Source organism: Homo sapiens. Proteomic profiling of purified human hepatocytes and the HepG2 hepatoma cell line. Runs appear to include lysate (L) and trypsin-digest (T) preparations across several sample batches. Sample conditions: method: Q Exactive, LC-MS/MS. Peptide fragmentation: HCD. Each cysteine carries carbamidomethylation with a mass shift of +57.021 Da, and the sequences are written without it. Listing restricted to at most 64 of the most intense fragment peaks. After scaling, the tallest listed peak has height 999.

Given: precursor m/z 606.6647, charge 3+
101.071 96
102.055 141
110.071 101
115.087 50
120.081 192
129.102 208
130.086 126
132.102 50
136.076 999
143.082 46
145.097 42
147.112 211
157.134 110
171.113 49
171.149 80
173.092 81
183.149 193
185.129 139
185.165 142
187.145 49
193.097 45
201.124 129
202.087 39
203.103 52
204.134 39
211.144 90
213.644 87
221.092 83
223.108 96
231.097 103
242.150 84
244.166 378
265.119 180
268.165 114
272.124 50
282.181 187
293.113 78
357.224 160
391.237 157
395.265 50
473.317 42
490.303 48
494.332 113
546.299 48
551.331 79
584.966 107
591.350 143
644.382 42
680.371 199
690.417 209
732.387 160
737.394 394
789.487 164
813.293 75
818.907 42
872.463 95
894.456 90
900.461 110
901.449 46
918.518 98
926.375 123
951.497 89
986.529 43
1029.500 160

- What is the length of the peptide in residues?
  Peptide length = 16 residues.

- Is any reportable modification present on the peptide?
  Negative.

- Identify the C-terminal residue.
  Lysine (K).

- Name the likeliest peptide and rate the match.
  RVTPPEGYEVVTVFPK, 99%

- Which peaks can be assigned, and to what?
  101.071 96 unassigned
102.055 141 imm E
110.071 101 unassigned
115.087 50 unassigned
120.081 192 b2-NH3++
129.102 208 y1-H2O
130.086 126 y1-NH3
132.102 50 unassigned
136.076 999 imm Y
143.082 46 unassigned
145.097 42 unassigned
147.112 211 y1
157.134 110 unassigned
171.113 49 unassigned
171.149 80 unassigned
173.092 81 unassigned
183.149 193 unassigned
185.129 139 unassigned
185.165 142 unassigned
187.145 49 unassigned
193.097 45 internal-GY-CO
201.124 129 internal-VT
202.087 39 unassigned
203.103 52 unassigned
204.134 39 unassigned
211.144 90 unassigned
213.644 87 unassigned
221.092 83 internal-GY
223.108 96 unassigned
231.097 103 unassigned
242.150 84 unassigned
244.166 378 y2
265.119 180 internal-YE-CO
268.165 114 unassigned
272.124 50 unassigned
282.181 187 unassigned
293.113 78 internal-YE
357.224 160 b3
391.237 157 y3
395.265 50 unassigned
473.317 42 unassigned
490.303 48 y4
494.332 113 unassigned
546.299 48 unassigned
551.331 79 b5
584.966 107 unassigned
591.350 143 y5
644.382 42 unassigned
680.371 199 b6
690.417 209 y6
732.387 160 unassigned
737.394 394 b7
789.487 164 y7
813.293 75 unassigned
818.907 42 unassigned
872.463 95 a8
894.456 90 unassigned
900.461 110 b8
901.449 46 unassigned
918.518 98 y8
926.375 123 unassigned
951.497 89 unassigned
986.529 43 unassigned
1029.500 160 b9

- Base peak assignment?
  mz=136.076; ion=imm Y; description=the immonium ion of tyrosine

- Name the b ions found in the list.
  b3, b5, b6, b7, b8 and b9.